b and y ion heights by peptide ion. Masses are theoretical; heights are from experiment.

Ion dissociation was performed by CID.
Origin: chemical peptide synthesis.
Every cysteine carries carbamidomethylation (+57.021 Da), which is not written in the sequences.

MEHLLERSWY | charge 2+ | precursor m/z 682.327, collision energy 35
261.090:1 b2
368.160:3 y2
377.184:1 b6^2+
398.149:22 b3
427.214:1 y6^2+
455.193:4 y3
455.234:4 b7^2+
498.750:8 b8^2+
511.233:17 b4
552.285:100 y8^2+
591.790:53 b9^2+
611.294:15 y4
616.807:4 y9^2+
624.317:16 b5
740.336:29 y5
753.360:9 b6
853.420:56 y6
909.461:9 b7
966.504:30 y7
996.493:13 b8
1103.563:6 y8
1182.572:3 b9
1232.606:1 y9

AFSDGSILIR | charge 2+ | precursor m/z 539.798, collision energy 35
175.119:6 y1
219.113:22 b2
288.203:14 y2
301.205:1 y5^2+
306.145:7 b3
387.229:1 y7^2+
401.287:20 y3
421.172:6 b4
430.745:8 y8^2+
478.193:3 b5
504.280:4 y9^2+
514.371:11 y4
565.225:4 b6
601.403:8 y5
658.425:20 y6
678.309:7 b7
773.452:21 y7
791.393:9 b8
860.484:100 y8
904.477:10 b9
1007.552:1 y9

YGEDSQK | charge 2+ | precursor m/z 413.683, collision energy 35
147.113:7 y1
221.092:38 b2
239.119:1 y4^2+
275.171:5 y2
303.640:1 y5^2+
332.151:1 y6^2+
350.135:12 b3
362.203:26 y3
465.162:15 b4
477.230:32 y4
552.194:2 b5
606.273:69 y5
663.294:100 y6
680.252:7 b6

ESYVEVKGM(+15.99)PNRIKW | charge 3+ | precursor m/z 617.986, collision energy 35
205.097:11 y1
217.082:2 b2
301.692:1 y4^2+
333.192:5 y2
358.714:1 y5^2+
380.145:3 b3
407.240:5 y6^2+
418.213:1 b7^2+
446.276:3 y3
446.724:3 b8^2+
479.214:3 b4
509.269:17 y8^2+
573.316:33 y9^2+
602.377:4 y4
608.256:2 b5
625.790:1 b11^2+
687.372:100 y11^2+
703.840:2 b12^2+
707.325:3 b6
716.420:4 y5
760.382:4 b13^2+
813.473:15 y6
824.430:43 b14^2+
835.420:1 b7
892.441:1 b8
960.508:1 y7
1017.530:2 y8
1039.476:1 b9